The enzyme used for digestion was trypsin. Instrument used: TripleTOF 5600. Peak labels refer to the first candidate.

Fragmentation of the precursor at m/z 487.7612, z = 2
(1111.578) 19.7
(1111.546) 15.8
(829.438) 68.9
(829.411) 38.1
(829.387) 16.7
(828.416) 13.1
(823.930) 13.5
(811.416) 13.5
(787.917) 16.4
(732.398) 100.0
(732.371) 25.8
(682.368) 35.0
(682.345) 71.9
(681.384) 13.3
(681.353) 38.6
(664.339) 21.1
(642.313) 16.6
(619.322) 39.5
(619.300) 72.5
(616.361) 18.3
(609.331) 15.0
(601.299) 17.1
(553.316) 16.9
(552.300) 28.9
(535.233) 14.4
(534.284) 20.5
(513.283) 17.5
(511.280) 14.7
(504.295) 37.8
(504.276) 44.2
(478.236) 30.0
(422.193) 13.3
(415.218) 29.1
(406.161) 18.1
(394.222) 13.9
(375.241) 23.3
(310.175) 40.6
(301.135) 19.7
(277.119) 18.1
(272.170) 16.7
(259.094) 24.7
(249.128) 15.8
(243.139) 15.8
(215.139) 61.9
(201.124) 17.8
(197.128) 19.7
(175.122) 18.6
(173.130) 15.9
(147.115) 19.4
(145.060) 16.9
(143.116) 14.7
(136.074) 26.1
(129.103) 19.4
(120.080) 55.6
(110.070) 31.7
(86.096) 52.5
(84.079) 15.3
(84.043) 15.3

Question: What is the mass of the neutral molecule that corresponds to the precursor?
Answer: 973.508 Da, calculated as (m/z − 1.00728) × 2.

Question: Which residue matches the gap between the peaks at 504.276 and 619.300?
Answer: The spacing of 115.024 matches aspartate (D), whose residue mass is 115.027.

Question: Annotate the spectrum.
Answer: [(175.122, "y1+ +R"), (375.241, "y3+ +SL"), (504.276, "y4+ +E"), (619.300, "y5+ +D"), (732.398, "y6+ +L"), (243.139, "b2+ +EI"), (601.299, "y5-H2O+"), (215.139, "a2+"), (84.043, "immonium E-H2O"), (86.096, "immonium L/I")]

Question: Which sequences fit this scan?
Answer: EILDESLR, 0.90; KNYM[Oxidation]KFK, 0.05
More than one peptide fits the precursor and some of the fragments.

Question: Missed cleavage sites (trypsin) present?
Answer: Missed sites: 0.